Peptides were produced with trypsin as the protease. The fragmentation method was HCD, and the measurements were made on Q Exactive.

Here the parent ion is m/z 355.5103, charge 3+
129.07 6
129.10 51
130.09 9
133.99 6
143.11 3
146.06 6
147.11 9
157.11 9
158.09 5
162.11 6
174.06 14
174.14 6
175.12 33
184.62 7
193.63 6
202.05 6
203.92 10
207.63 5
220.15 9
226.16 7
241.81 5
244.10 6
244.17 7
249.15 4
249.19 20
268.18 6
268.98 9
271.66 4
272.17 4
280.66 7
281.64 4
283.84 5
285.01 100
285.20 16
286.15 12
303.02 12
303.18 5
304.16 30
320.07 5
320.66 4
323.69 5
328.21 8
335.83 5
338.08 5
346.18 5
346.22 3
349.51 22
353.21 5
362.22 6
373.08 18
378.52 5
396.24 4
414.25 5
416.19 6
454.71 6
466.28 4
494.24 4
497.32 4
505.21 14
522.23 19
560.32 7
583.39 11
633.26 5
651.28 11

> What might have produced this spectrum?
RKEEW(+31.99)ER
Probability correct: 90%

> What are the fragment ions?
175.12 = y1, 304.16 = y2, 349.51 = parent-H2O 3+, 522.23 = y3, 285.20 = b2, 505.21 = y3-NH3, 286.15 = y2-H2O, 651.28 = y4, 157.11 = y1-H2O, 268.18 = b2-NH3, 454.71 = y6 2+, 414.25 = b3, 633.26 = y4-H2O, 158.09 = y1-NH3, 207.63 = b3 2+, 396.24 = b3-H2O

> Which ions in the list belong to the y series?
y1, y2, y3, y4 and y6.

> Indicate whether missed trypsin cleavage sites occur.
Yes, 2: after R1 and K2.

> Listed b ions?
b2 and b3.

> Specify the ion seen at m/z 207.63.
The peak at m/z 207.63 comes from b3 2+, that is, the first 3 residues (RKE), charge 2+.